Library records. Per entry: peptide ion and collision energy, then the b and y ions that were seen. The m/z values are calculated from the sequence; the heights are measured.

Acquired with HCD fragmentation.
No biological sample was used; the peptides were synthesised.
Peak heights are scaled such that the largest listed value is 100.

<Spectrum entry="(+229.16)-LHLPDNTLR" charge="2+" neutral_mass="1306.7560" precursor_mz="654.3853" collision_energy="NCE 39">
<mz>175.12 288.20 343.25 403.24 460.26 480.31 503.29 510.79 593.40 715.37 805.48 828.46 965.52</mz>
<height>90.0 11.0 76.0 10.0 13.0 97.0 100.0 15.0 82.0 84.0 27.0 33.0 76.0</height>
<annotation>"y1" "y2" "b1" "b5++" "b6++" "b2" "y4" "b7++" "b3" "y6" "b5" "y7" "y8"</annotation>
</Spectrum>

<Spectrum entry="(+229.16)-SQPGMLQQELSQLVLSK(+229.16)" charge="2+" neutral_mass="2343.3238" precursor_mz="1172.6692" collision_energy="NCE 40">
<mz>317.20 376.28 445.26 463.31 542.31 576.39 599.34 675.46 730.38 788.54 843.46 916.60 971.52 1003.63 1099.58 1116.72 1228.62 1245.76 1341.70 1373.82</mz>
<height>77.0 55.0 100.0 56.0 5.0 60.0 39.0 26.0 62.0 19.0 32.0 6.0 23.0 13.0 9.0 3.0 10.0 3.0 3.0 2.0</height>
<annotation>"b1" "y1" "b2" "y2" "b3" "y3" "b4" "y4" "b5" "y5" "b6" "y6" "b7" "y7" "b8" "y8" "b9" "y9" "b10" "y10"</annotation>
</Spectrum>

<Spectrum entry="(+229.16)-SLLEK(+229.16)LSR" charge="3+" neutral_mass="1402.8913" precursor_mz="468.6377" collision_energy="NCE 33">
<mz>175.12 262.15 317.20 366.75 375.24 430.29 431.27 487.81 515.34 543.37 544.36 571.88 615.40 672.41</mz>
<height>75.0 6.0 11.0 49.0 4.0 24.0 9.0 12.0 100.0 15.0 18.0 52.0 71.0 13.0</height>
<annotation>"y1" "y2" "b1" "y4++" "y3" "b2" "y5++" "y6++" "b5++" "b3" "y7++" "b6++" "b7++" "b4"</annotation>
</Spectrum>

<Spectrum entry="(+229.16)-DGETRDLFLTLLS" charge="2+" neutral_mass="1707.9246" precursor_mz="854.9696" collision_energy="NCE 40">
<mz>219.13 345.20 402.22 452.22 508.76 531.26 582.30 632.31 638.84 689.36 745.91 802.45 903.44 1016.52 1163.59 1178.68 1276.67 1364.74 1377.72</mz>
<height>26.0 55.0 11.0 88.0 23.0 55.0 74.0 15.0 72.0 100.0 34.0 6.0 12.0 8.0 12.0 12.0 5.0 13.0 7.0</height>
<annotation>"y2" "b1" "b2" "b6++" "b7++" "b3" "b8++" "b4" "b9++" "b10++" "b11++" "b12++" "b6" "b7" "b8" "y10" "b9" "y12" "b10"</annotation>
</Spectrum>

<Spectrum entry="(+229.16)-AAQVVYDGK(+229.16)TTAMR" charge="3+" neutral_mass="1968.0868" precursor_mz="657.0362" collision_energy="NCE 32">
<mz>175.12 301.21 306.16 372.24 377.20 497.29 500.30 554.80 579.29 599.37 636.33 685.87 695.91 698.44 735.40 746.43 796.96 799.43 832.47 834.95 861.50 897.99 976.53 993.57 1271.66</mz>
<height>23.0 10.0 2.0 8.0 2.0 100.0 17.0 4.0 2.0 19.0 10.0 5.0 6.0 13.0 4.0 2.0 4.0 7.0 6.0 11.0 2.0 12.0 27.0 2.0 3.0</height>
<annotation>"y1" "b1" "y2" "b2" "y3" "y7++" "b3" "y8++" "y5" "b4" "y9++" "y10++" "b9++" "b5" "y11++" "b10++" "b11++" "y12++" "b12++" "y13++" "b6" "b13++" "b7" "y7" "y9"</annotation>
</Spectrum>

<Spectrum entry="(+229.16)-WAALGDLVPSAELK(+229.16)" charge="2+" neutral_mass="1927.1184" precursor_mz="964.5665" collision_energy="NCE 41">
<mz>376.28 416.25 487.29 489.36 558.32 618.40 671.41 689.44 728.43 776.47 843.46 873.52 956.54 972.59 1055.61 1085.68 1257.73</mz>
<height>67.0 84.0 92.0 43.0 86.0 15.0 26.0 11.0 10.0 7.0 100.0 72.0 28.0 6.0 13.0 4.0 3.0</height>
<annotation>"y1" "b1" "b2" "y2" "b3" "y3" "b4" "y4" "b5" "y5" "b6" "y6" "b7" "y7" "b8" "y8" "y10"</annotation>
</Spectrum>

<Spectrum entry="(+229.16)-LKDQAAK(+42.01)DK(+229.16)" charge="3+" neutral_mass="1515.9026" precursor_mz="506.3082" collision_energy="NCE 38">
<mz>293.69 331.21 357.72 366.73 376.28 393.24 471.35 491.30 586.38 661.41 714.43 732.45 785.47 803.48 856.51</mz>
<height>8.0 22.0 5.0 4.0 72.0 5.0 29.0 100.0 30.0 56.0 16.0 39.0 10.0 12.0 9.0</height>
<annotation>"b3++" "y3++" "b4++" "y4++" "y1" "b5++" "b2" "y2" "b3" "y3" "b4" "y4" "b5" "y5" "b6"</annotation>
</Spectrum>

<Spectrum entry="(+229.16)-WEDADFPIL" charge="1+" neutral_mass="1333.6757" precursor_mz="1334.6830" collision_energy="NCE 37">
<mz>245.19 342.24 416.25 545.29 660.32 731.36 846.38 993.45 1090.50</mz>
<height>1.0 2.0 20.0 16.0 60.0 10.0 100.0 10.0 4.0</height>
<annotation>"y2" "y3" "b1" "b2" "b3" "b4" "b5" "b6" "b7"</annotation>
</Spectrum>

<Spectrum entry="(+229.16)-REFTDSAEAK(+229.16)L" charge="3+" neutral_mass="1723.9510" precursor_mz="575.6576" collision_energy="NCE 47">
<mz>132.10 193.64 258.16 331.69 382.22 386.27 439.73 483.25 489.36 515.31 518.77 560.40 583.29 618.81 662.38 689.44 760.48 763.43 847.51 878.46 965.49 1036.53 1165.57 1236.61</mz>
<height>5.0 8.0 12.0 4.0 7.0 14.0 100.0 23.0 32.0 6.0 10.0 33.0 13.0 3.0 2.0 17.0 7.0 5.0 6.0 25.0 7.0 5.0 8.0 4.0</height>
<annotation>"y1" "b1++" "b2++" "b3++" "b4++" "b1" "b5++" "b6++" "y2" "b2" "b7++" "y3" "b8++" "b9++" "b3" "y4" "y5" "b4" "y6" "b5" "b6" "b7" "b8" "b9"</annotation>
</Spectrum>

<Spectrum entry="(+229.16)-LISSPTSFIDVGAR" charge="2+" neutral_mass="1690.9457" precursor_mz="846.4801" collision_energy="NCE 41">
<mz>175.12 246.16 303.18 343.25 402.25 456.34 517.27 543.37 630.40 777.43 828.50 864.46 915.53 965.51 1062.56 1149.59 1236.62 1290.71 1349.71 1517.84</mz>
<height>33.0 3.0 10.0 64.0 100.0 23.0 6.0 17.0 16.0 2.0 3.0 2.0 5.0 1.0 8.0 3.0 7.0 3.0 5.0 1.0</height>
<annotation>"y1" "y2" "y3" "b1" "y4" "b2" "y5" "b3" "b4" "y7" "b6" "y8" "b7" "y9" "y10" "y11" "y12" "b10" "y13" "b13"</annotation>
</Spectrum>

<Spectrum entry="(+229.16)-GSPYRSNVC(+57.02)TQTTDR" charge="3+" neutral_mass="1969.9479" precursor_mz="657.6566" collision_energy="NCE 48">
<mz>175.12 287.19 290.15 374.22 391.19 395.72 439.24 471.28 492.24 496.26 545.80 620.30 625.81 634.34 676.33 721.35 740.36 881.38 898.93 980.45 1094.49 1181.52</mz>
<height>100.0 13.0 7.0 71.0 7.0 6.0 1.0 2.0 9.0 20.0 9.0 5.0 7.0 16.0 3.0 10.0 3.0 9.0 2.0 4.0 3.0 4.0</height>
<annotation>"y1" "b1" "y2" "b2" "y3" "b5++" "b6++" "b3" "y4" "b7++" "b8++" "y5" "b9++" "b4" "b10++" "y6" "b11++" "y7" "b14++" "y8" "y9" "y10"</annotation>
</Spectrum>